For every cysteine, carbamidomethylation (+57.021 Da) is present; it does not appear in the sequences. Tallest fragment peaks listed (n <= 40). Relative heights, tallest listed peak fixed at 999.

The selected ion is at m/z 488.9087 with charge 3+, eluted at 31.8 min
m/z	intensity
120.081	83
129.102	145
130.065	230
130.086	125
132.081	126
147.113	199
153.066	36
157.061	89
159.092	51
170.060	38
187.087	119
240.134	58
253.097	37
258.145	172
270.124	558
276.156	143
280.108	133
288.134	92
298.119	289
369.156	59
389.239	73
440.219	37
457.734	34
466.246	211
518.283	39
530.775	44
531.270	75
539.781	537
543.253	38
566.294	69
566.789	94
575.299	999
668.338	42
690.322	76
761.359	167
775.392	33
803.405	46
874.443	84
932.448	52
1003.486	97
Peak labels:
immonium F 120.08
y1-H2O 129.10
y1-NH3 130.09
y1 147.11
immonium W 159.09
y2-H2O 258.15
y2 276.16
a2 288.13
b2-H2O 298.12
b3-H2O 369.16
y3 389.24
y7-NH3 2+ 457.73
y7 2+ 466.25
y4 518.28
y8-H2O 2+ 530.78
y8-NH3 2+ 531.27
y8 2+ 539.78
int REQE 543.25
y9-H2O 2+ 566.29
y9-NH3 2+ 566.79
y9 2+ 575.30
y10 2+ 668.34
Best match: EWAFREQEIEK - 99%
Formula: C66H97N17O21
Calculated monoisotopic mass: 1463.7045 Da
Mass error: -0.2 ppm
Matched intensity: 64%
Cleavages seen: 8 of 10
Measured neutral mass: 1463.704 Da
Order not shown by the fragments: R5-Q7

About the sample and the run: Conditions of this sample: run type: standard. Fragmentation type: HCD. These are synthetic peptides, not a digest.